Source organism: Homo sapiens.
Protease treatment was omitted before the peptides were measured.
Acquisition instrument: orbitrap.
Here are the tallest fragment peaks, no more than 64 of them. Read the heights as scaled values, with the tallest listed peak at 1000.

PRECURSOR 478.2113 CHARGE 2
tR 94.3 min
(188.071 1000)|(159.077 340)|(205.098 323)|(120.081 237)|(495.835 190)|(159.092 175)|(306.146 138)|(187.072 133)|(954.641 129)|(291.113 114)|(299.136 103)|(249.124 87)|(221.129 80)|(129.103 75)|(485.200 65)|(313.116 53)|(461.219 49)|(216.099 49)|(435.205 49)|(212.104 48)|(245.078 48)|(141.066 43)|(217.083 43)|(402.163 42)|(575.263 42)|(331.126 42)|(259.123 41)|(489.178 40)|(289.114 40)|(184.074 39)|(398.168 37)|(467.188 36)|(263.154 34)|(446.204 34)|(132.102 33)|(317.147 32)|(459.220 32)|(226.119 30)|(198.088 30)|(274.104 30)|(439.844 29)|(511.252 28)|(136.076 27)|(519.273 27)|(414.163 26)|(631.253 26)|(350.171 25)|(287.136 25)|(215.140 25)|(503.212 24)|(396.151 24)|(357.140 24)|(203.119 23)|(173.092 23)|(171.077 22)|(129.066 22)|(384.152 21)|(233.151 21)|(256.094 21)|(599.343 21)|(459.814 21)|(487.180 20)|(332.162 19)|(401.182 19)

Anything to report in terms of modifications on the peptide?
No reportable modification.

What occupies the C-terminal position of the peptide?
W, tryptophan.

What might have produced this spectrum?
DASGATFTW - 0.99

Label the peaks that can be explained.
120.08 F immonium | 159.08 a2 | 159.09 W immonium | 187.07 b2 | 198.09 int(ASG-H2O) | 205.10 y1 | 216.10 int(ASG) | 256.09 b3-H2O | 274.10 b3 | 287.14 int(ASGA) | 306.15 y2 | 313.12 b4-H2O | 317.15 int(SGAT) | 331.13 b4 | 332.16 int(TFT-H2O) | 350.17 int(TFT) | 384.15 b5-H2O | 402.16 b5 | 435.21 y3-H2O | 485.20 b6-H2O | 503.21 b6

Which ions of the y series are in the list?
y1 and y2.

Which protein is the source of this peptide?
Immunoglobulin alpha-2 heavy chain (P0DOX2), residues 256 to 264 (shared; other genes: 1).